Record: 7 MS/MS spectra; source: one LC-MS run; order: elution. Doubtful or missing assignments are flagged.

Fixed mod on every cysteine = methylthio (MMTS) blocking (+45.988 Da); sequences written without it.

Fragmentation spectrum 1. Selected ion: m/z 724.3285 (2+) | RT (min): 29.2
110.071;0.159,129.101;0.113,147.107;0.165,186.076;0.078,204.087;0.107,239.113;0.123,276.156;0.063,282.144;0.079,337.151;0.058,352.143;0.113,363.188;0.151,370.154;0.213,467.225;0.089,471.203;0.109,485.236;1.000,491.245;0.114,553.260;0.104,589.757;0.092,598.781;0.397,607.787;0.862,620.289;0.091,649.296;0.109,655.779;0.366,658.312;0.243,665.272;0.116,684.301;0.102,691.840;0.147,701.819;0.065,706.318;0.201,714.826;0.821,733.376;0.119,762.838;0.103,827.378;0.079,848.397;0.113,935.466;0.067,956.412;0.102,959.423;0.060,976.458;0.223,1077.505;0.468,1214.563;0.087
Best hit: MTHTQDIEQSEK as its M+1 isotope
Reliability: 99%
Could also be: none
Calculated mass: 1445.6457 Da | Precursor neutral mass: 1446.642 Da (M+1 peak)
Matched peaks: Imm-H 110.071; y(1)-H2O+ 129.101; int(TH) 239.113; y(2)+ 276.156; b(3)-H2O+ 352.143; y(3)+ 363.188; b(3)+ 370.154; b(4)+ 471.203; y(4)+ 491.245; y(10)-H2O++ 598.781; y(10)++ 607.787; y(5)+ 620.289; y(11)-H2O++ 649.296; y(11)++ 658.312; precursor-H2O++ 714.826; y(6)+ 733.376; b(7)+ 827.378; y(7)+ 848.397; b(8)+ 956.412; y(8)-NH3+ 959.423; y(8)+ 976.458; y(9)+ 1077.505; y(10)+ 1214.563

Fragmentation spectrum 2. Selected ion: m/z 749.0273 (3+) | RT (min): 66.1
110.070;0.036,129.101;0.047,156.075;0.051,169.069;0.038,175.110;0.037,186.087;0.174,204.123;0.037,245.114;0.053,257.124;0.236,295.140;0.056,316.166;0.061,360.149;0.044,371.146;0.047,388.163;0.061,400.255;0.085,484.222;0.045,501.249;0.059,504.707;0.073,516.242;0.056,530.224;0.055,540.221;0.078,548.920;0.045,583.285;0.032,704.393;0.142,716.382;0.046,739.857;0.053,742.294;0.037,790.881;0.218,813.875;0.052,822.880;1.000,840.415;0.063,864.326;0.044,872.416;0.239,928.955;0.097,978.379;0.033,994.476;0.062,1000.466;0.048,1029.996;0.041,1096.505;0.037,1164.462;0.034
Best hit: ANAMLVPM[Oxidation]DATITHDDDAAKK as its M+1 isotope
Reliability: 75%
Could also be: ANAMLVP[Oxidation]MDATITHDDDAAKK as its M+1 isotope 15%
Precursor neutral mass: 2244.060 Da (M+1 peak)
Matched peaks for the first candidate: Imm-H 110.070; y(1)-H2O+ 129.101; b(2)+ 186.087; b(3)+ 257.124; b(4)+ 388.163; y(4)-NH3+ 400.255; b(5)-NH3+ 484.222; b(5)+ 501.249; b(6)-NH3+ 583.285; y(15)-CH4SO++ 790.881; y(15)-H2O++ 813.875; y(15)++ 822.880; y(16)-CH4SO++ 840.415; y(16)++ 872.416; y(17)++ 928.955; y(18)++ 994.476; y(9)+ 1000.466; y(19)++ 1029.996

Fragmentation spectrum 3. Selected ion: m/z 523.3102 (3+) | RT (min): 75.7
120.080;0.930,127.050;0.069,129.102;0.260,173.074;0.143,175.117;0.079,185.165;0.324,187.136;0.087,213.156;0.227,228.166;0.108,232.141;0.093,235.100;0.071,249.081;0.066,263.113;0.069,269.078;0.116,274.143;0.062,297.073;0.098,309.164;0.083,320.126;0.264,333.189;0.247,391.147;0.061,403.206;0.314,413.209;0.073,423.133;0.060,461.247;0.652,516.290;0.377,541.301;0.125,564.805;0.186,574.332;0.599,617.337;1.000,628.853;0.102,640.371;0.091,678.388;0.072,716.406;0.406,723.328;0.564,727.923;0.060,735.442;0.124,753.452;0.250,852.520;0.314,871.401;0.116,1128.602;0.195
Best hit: IVVKPESVVTLNNR
Reliability: 75%
Could also be: none
Precursor neutral mass: 1566.909 Da
Matched peaks: y(1)+ 175.117; a(2)+ 185.165; y(3)+ 403.206; y(4)+ 516.290; y(10)++ 564.805; y(5)+ 617.337; y(11)++ 628.853; y(12)++ 678.388; y(6)+ 716.406; y(13)++ 727.923; b(7)-H2O+ 735.442; b(7)+ 753.452; b(8)+ 852.520; y(10)+ 1128.602

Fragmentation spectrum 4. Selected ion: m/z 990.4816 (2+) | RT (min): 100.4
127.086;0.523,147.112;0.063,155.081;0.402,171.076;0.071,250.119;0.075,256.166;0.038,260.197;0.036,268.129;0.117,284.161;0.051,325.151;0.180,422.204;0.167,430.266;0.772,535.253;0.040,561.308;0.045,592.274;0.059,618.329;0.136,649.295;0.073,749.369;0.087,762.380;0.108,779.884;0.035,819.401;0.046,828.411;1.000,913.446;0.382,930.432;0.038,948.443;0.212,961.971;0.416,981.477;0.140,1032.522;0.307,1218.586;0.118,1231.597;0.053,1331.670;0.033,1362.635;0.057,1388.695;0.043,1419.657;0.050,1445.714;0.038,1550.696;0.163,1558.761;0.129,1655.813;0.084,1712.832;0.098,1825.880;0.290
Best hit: GPP[Oxidation]GPP[Oxidation]GGLGEP[Oxidation]GLMGMP[Oxidation]GLK
Reliability: 75%
Could also be: none
Precursor neutral mass: 1978.949 Da
Matched peaks: a(2)+ 127.086; y(1)+ 147.112; b(2)+ 155.081; int(P[Oxidation]G) 171.076; b(3)-H2O+ 250.119; y(2)+ 260.197; b(3)+ 268.129; int(P[Oxidation]GL) 284.161; b(4)+ 325.151; b(5)+ 422.204; y(4)+ 430.266; b(6)+ 535.253; y(5)+ 561.308; b(7)+ 592.274; y(6)+ 618.329; b(8)+ 649.295; y(7)+ 749.369; b(9)+ 762.380; y(16)++ 779.884; b(10)+ 819.401; y(17)++ 828.411; y(19)++ 913.446; b(11)-H2O+ 930.432; b(11)+ 948.443; y(20)++ 961.971; precursor-H2O++ 981.477; y(10)+ 1032.522; y(12)+ 1218.586; b(14)+ 1231.597; y(13)+ 1331.670; b(15)+ 1362.635; y(14)+ 1388.695; b(16)+ 1419.657; y(15)+ 1445.714; b(17)+ 1550.696; y(16)+ 1558.761; y(17)+ 1655.813; y(18)+ 1712.832; y(19)+ 1825.880

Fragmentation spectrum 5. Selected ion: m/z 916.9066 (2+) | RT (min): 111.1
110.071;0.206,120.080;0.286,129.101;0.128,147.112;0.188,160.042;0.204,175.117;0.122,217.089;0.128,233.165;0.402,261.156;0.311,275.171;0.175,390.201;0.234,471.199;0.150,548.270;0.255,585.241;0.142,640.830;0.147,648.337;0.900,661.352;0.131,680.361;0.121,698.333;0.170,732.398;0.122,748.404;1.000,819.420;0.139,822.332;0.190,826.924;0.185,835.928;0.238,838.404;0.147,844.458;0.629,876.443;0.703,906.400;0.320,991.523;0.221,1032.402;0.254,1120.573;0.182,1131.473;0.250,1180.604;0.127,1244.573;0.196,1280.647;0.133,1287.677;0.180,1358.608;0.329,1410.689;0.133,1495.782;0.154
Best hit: EDGDFM[Oxidation]EFPVPEQFK as its M+2 isotope
Reliability: 85%
Could also be: none
Calculated mass: 1829.7818 Da | Precursor neutral mass: 1831.799 Da (M+2 peak)
Matched peaks: Imm-F 120.080; y(1)-H2O+ 129.101; y(1)+ 147.112; y(5)+ 648.337; y(7)+ 844.458; y(8)+ 991.523; y(9)+ 1120.573

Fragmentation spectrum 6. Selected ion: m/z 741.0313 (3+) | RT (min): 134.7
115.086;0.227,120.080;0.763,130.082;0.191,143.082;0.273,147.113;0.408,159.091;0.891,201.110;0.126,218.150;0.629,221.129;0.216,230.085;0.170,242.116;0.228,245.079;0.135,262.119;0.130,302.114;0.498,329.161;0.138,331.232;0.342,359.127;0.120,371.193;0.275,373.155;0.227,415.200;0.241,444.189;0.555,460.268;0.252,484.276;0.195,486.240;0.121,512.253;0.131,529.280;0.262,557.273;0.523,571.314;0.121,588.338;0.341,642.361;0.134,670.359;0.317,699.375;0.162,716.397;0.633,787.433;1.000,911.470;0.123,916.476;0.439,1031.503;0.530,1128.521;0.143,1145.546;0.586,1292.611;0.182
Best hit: AAWDLLGTTFNDEAQQQ[Deamidated]LAK
Reliability: 80%
Could also be: AAWDLLGTTFNDEAQQ[Deamidated]QLAK 15%
Precursor neutral mass: 2220.072 Da
Matched peaks for the first candidate: a(2)+ 115.086; Imm-F 120.080; b(2)+ 143.082; y(1)+ 147.113; Imm-W 159.091; y(2)+ 218.150; int(DE) 245.079; int(FN) 262.119; int(WD) 302.114; b(3)+ 329.161; y(3)+ 331.232; int(QQ[Deamidated]L) 371.193; int(WDL) 415.200; b(4)+ 444.189; a(5)+ 529.280; b(5)+ 557.273; y(5)-NH3+ 571.314; y(5)+ 588.338; a(6)+ 642.361; b(6)+ 670.359; y(6)-NH3+ 699.375; y(6)+ 716.397; y(7)+ 787.433; b(9)-H2O+ 911.470; y(8)+ 916.476; y(9)+ 1031.503; y(10)-NH3+ 1128.521; y(10)+ 1145.546; y(11)+ 1292.611

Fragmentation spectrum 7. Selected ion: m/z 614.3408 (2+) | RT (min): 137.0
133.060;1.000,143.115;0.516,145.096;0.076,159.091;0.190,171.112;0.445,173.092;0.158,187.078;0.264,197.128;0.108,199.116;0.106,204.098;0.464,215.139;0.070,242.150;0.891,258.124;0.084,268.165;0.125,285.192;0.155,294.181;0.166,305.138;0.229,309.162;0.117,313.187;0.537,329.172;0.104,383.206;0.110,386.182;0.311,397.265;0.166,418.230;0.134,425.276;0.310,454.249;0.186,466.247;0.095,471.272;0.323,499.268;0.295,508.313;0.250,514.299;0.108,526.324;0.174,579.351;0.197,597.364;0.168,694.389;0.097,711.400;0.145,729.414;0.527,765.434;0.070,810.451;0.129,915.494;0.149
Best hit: GIAAWPTLLTAN
Reliability: 99%
Could also be: none
Calculated mass: 1226.6659 Da | Precursor neutral mass: 1226.667 Da
Matched peaks: y(1)+ 133.060; a(2)+ 143.115; int(TA-CO) 145.096; Imm-W 159.091; b(2)+ 171.112; int(TA) 173.092; int(TL-H2O) 197.128; y(2)+ 204.098; int(TL) 215.139; b(3)+ 242.150; int(AW) 258.124; a(4)+ 285.192; b(4)+ 313.187; y(4)+ 418.230; int(PTLL) 425.276; a(5)+ 471.272; b(5)+ 499.268; int(PTLLT) 526.324; int(PTLLTA) 597.364; y(7)-H2O+ 711.400; y(7)+ 729.414; b(8)+ 810.451; y(8)+ 915.494

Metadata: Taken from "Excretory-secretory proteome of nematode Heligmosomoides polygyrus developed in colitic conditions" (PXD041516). Taxon: Heligmosomoides polygyrus bakeri. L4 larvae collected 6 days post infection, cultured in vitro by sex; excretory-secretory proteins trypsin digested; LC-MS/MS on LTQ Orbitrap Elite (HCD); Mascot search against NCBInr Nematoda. Sample details: material: excretory-secretory products; time: L4 stage (6 days post infection). The digestion used trypsin. Instrument used: LTQ Orbitrap Elite.